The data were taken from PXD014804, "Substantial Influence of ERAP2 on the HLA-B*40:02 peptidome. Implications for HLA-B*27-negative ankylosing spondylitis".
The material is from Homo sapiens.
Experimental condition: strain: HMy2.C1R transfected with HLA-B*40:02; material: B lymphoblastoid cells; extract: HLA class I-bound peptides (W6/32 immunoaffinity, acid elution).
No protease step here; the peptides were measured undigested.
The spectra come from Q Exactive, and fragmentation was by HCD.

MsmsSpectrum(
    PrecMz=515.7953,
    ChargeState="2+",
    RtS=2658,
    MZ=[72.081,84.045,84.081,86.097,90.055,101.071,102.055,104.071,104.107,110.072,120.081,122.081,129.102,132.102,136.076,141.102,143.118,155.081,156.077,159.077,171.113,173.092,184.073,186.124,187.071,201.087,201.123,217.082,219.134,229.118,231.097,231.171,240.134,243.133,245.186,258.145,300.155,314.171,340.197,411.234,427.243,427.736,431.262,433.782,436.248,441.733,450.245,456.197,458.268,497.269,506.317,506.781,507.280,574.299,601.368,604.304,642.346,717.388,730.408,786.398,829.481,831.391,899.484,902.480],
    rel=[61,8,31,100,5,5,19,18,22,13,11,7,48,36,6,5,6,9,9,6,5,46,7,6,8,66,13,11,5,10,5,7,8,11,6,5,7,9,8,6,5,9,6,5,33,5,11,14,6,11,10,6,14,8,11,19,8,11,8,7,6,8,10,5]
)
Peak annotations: 132.102 (y1+), 902.480 (y8+), 258.145 (b2+), 642.346 (b6+), 899.484 (b8+), 450.245 (b8++), 243.133 (y2-H2O+), 240.134 (b2-H2O+), 441.733 (b8-NH3++), 507.280 (prec-NH3++), 72.081 (imm. V), 84.045 (imm. E-H2O), 84.081 (imm. K-NH3), 86.097 (imm. L/I), 102.055 (imm. E)
Best match: KEDGVIKEL
Match confidence: fairly confident
Formula: C45H79N11O16 | Calculated monoisotopic mass: 1029.5706 Da | Mass error: +5.3 ppm | Share of listed intensity explained: 37% | Bond coverage: 4 of 8 | Organism: Homo sapiens | Neutral mass: 1029.576 Da | Residues whose order the peaks leave open: D3-I6, K7-E8
Likely interfering peptide: AEVEGLGKGVA (2+, m/z 515.28): 90.055 (y1+), 201.087 (b2+), 300.155 (b3+), 431.262 (y5+), 601.368 (y7+), 730.408 (y8+), 829.481 (y9+)